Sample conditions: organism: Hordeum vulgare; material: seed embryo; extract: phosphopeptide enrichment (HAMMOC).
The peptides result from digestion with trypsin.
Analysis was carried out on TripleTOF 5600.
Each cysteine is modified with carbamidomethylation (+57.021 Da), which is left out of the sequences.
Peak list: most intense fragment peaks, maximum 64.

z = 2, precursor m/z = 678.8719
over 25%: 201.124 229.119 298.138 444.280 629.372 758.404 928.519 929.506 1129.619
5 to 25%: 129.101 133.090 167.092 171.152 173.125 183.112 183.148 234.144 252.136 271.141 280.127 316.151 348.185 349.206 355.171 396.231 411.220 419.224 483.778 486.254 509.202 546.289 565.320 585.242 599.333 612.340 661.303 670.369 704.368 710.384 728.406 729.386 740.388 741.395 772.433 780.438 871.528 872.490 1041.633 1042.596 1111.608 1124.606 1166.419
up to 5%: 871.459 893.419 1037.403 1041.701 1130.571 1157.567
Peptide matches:
1. DLSLGIEPLANSK (confident, 99%)
Modifications: none | Calculated monoisotopic mass: 1355.7296 Da | Precursor error: -0.3 ppm | Share of listed intensity explained: 53% | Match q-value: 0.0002 | Neutral mass: 1355.729 Da | Stretches of unproven order: D1-L2, P8-L9, S12-K13
Assignments:
129.101,y1-H2O
201.124,a2
229.119,b2
234.144,y2
298.138,b3-H2O
316.151,b3
348.185,y3
411.220,b4-H2O
419.224,y4
486.254,b5
599.333,b6
612.340,y6-NH3
629.372,y6
670.369,p-NH3++
710.384,b7-H2O
740.388,y7-H2O
758.404,y7
928.519,y9
1111.608,y11-NH3